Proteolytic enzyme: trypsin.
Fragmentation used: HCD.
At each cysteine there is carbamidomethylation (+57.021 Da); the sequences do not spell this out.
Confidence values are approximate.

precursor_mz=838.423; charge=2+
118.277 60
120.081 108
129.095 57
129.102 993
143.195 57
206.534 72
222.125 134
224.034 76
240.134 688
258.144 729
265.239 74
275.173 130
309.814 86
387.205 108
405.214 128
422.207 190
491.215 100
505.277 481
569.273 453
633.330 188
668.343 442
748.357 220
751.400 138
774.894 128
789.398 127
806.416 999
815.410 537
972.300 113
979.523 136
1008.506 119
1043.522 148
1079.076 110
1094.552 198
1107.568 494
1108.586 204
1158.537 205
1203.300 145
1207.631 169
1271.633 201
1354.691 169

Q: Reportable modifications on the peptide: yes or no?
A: Yes. Present: oxidation on M11.

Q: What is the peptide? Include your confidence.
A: KEFLDDLFVFM[Oxidation]QK
Conf.: 99%

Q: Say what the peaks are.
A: 275.173 = y2, 422.207 = y3, 569.273 = y4, 668.343 = y5, 815.410 = y6, 1043.522 = y8, 1158.537 = y9, 1271.633 = y10, 258.144 = b2, 405.214 = b3, 633.330 = b5, 748.357 = b6, 1008.506 = b8, 1107.568 = b9, 129.102 = y1-18, 505.277 = y4-64, 979.523 = y8-64, 1094.552 = y9-64, 1207.631 = y10-64, 240.134 = b2-18, 387.205 = b3-18, 491.215 = internal-FLDD, 120.081 = F immonium

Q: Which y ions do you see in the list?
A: y2, y3, y4, y5, y6, y8, y9 and y10.

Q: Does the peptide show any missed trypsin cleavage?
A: Total missed: 1 (after K1).